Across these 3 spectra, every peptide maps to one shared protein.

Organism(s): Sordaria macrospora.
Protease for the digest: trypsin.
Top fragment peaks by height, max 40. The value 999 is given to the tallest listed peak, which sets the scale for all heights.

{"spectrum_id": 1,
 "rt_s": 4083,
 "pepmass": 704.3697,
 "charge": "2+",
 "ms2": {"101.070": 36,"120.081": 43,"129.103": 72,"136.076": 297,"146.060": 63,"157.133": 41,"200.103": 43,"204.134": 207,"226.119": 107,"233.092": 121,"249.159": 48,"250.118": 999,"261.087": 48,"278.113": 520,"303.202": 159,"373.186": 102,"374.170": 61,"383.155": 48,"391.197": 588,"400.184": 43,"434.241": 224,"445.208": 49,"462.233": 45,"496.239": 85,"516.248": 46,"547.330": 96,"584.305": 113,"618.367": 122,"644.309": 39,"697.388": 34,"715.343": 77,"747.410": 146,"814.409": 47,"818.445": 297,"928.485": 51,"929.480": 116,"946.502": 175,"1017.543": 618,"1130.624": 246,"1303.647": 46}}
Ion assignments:
  101.070 imm(Q)
  129.103 y1-H2O
  136.076 imm(Y)
  200.103 int AQ
  204.134 y2
  250.118 a2
  261.087 b2-NH3
  278.113 b2
  303.202 y3
  373.186 b3-H2O
  374.170 b3-NH3
  391.197 b3
  400.184 int AQAE
  434.241 y4
  445.208 b4-NH3
  462.233 b4
  547.330 y5
  618.367 y6
  644.309 b6-NH3
  747.410 y7
  818.445 y8
  928.485 y9-H2O
  929.480 y9-NH3
  946.502 y9
  1017.543 y10
  1130.624 y11
Leading candidate: NYLAQAEALMVGK (confidence 99%)

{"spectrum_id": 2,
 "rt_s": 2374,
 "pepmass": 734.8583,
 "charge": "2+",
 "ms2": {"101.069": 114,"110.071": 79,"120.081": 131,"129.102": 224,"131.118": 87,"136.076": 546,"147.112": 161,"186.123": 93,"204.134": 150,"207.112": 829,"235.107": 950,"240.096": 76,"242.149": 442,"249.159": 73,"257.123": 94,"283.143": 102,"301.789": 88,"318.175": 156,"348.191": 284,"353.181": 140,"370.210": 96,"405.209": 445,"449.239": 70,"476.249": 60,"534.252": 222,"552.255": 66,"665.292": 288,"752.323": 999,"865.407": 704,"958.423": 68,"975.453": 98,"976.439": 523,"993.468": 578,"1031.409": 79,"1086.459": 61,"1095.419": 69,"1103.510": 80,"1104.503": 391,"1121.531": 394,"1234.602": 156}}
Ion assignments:
  129.102 y1-H2O
  136.076 imm(Y)
  147.112 y1
  186.123 y2-H2O
  204.134 y2
  207.112 a2
  235.107 b2
  242.149 int LQ
  257.123 int QQ
  318.175 y3
  348.191 b3
  370.210 int LQQ
  405.209 y4
  476.249 b4
  534.252 y5
  552.255 y10-H2O++
  665.292 y6
  752.323 y7
  865.407 y8
  975.453 y9-H2O
  976.439 y9-NH3
  993.468 y9
  1103.510 y10-H2O
  1104.503 y10-NH3
  1121.531 y10
  1234.602 y11
Leading candidate: AYLQQLSMESNGK (confidence 99%)

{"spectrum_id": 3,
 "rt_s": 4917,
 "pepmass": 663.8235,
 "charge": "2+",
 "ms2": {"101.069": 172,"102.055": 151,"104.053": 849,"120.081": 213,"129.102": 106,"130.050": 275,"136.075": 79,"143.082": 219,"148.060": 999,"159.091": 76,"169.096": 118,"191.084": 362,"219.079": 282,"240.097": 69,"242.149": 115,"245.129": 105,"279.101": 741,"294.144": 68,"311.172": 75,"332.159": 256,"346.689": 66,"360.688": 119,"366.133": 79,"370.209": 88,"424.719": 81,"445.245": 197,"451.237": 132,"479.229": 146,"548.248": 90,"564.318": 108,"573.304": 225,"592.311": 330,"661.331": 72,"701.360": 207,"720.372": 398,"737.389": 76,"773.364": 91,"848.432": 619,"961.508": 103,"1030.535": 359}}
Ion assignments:
  102.055 imm(E)
  104.053 imm(M)
  120.081 imm(F)
  130.050 y1-H2O
  136.075 imm(Y)
  148.060 y1
  169.096 int PA
  191.084 int SM-CO
  219.079 int SM
  242.149 int LQ
  245.129 b2
  279.101 y2
  332.159 int PAY
  366.133 y3
  370.209 int LQQ
  445.245 int PAYL
  451.237 a4
  479.229 b4
  564.318 a5
  573.304 int PAYLQ
  592.311 b5
  701.360 int PAYLQQ
  720.372 b6
  848.432 b7
  961.508 b8
  1030.535 b9-H2O
Leading candidate: FPAYLQQLSME (confidence 99%)

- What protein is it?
  Glucose-6-phosphate isomerase (SMACR_00816, A0A8S9A3C7).

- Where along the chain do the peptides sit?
  FPAYLQQLSME (360-370), AYLQQLSMESNGK (362-374), NYLAQAEALMVGK (440-452).

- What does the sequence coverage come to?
  Coverage 5% (28/561 residues).